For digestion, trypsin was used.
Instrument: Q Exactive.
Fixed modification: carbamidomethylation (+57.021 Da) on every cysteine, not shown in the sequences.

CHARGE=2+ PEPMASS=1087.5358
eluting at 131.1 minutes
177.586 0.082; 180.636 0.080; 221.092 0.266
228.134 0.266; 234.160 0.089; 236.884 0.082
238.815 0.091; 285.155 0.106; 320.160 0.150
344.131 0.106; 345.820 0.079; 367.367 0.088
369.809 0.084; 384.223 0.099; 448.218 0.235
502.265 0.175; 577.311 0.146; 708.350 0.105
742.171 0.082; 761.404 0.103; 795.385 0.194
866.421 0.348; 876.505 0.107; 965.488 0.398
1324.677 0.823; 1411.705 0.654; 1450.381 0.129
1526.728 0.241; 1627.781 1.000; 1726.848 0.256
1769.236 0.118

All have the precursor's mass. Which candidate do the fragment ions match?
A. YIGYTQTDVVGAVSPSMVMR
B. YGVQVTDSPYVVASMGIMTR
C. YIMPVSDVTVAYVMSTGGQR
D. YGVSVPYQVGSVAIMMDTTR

B

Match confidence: secure
Matched peaks:
577.311  y_5
708.350  y_6
795.385  y_7
866.421  y_8
965.488  y_9
1324.677  y_12
1411.705  y_13
1526.728  y_14
1627.781  y_15
1726.848  y_16
221.092  b_2
320.160  b_3
448.218  b_4
228.134  int(VQ)
285.155  int(GVQ)
384.223  int(GVQV)